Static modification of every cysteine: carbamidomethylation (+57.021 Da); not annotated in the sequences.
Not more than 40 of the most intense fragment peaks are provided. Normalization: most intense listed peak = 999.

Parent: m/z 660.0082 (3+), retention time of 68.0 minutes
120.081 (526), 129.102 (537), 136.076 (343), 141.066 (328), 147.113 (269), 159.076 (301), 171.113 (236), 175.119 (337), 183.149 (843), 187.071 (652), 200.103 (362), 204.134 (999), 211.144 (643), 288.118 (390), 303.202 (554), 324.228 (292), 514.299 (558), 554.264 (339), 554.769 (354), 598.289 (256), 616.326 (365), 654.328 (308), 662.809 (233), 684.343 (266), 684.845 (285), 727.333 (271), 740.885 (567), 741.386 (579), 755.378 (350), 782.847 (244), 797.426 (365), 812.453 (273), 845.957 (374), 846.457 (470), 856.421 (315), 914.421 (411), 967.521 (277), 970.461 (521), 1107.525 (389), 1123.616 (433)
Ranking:
1. ADTPLLFLHNTTGYMVGK (99%)
Formula: C90H140N22O26S
Theoretical neutral mass: 1977.0030 Da
Precursor mass error: -0.1 ppm
Bond coverage: 13 of 17
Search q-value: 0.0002
Protein match: Probable biotin-dependent acyl-coenzyme A carboxylase beta2 subunit (accD2, O86318)
Position in protein: 359-376
Measured neutral mass: 1977.003 Da
Fragment ions: {"F immonium": 120.081, "y1-H2O": 129.102, "Y immonium": 136.076, "y1": 147.113, "a2": 159.076, "int. PL-CO": 183.149, "b2": 187.071, "y2": 204.134, "int. PL": 211.144, "b3": 288.118, "y3": 303.202, "int. PLL": 324.228, "y10++": 554.264, "y10++ 13C": 554.769, "y6": 654.328, "y12++": 684.343, "y12++ 13C": 684.845, "y13++": 740.885, "y13++ 13C": 741.386, "y7": 755.378, "y14++": 797.426, "y15++": 845.957, "y15++ 13C": 846.457, "y8": 856.421, "y9": 970.461, "y10": 1107.525}

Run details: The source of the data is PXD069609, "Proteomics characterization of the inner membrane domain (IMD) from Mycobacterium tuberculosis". In terms of species, the sample is from Mycobacterium tuberculosis TBR27. The protease here was trypsin. Which instrument? Q Exactive.